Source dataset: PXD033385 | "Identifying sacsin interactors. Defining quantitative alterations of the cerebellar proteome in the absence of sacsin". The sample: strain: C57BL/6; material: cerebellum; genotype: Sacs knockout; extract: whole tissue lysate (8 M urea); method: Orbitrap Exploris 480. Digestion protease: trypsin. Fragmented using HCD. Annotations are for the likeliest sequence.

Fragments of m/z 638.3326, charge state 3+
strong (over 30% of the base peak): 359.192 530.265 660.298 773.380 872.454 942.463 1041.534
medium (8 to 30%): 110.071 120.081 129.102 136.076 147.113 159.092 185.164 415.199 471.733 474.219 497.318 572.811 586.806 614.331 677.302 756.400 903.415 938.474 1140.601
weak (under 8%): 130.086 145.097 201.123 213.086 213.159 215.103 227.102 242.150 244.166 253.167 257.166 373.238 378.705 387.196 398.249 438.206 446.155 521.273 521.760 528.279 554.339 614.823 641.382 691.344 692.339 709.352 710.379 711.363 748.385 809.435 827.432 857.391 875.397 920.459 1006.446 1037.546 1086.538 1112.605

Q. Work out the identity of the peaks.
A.
147.113,y1
359.192,y3
474.219,y4
660.298,y5
773.380,y6
387.196,y6^2
872.454,y7
1086.538,y9
398.249,b4
497.318,b5
554.339,b6
641.382,b7
756.400,b8
378.705,b8^2
827.432,b9
942.463,b10
471.733,b10^2
1041.534,b11
521.273,b11^2
1140.601,b12
129.102,y1-18
130.086,y1-17
809.435,b9-18
1112.605,a12
185.164,internal VI-28
213.086,internal DP
213.159,internal VI
215.103,internal DV
415.199,internal IWD
159.092,imm W

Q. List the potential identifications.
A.
1. GRIAVGSDADVVIWDPDK | almost certain, 99%

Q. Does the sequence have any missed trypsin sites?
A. 1: after R2.

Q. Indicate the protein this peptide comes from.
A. Dihydropyrimidinase-related protein 1 (CRMP1, Q14194, Homo sapiens), residues 399 to 416 (not unique: other genes encoding it, 1).

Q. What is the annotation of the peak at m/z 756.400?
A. Assignment for m/z 756.400: b8, i.e. the first 8 residues (GRIAVGSD), charge 1+.

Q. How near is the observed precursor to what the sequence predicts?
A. Theoretical m/z 638.3303; mass error +3.6 ppm.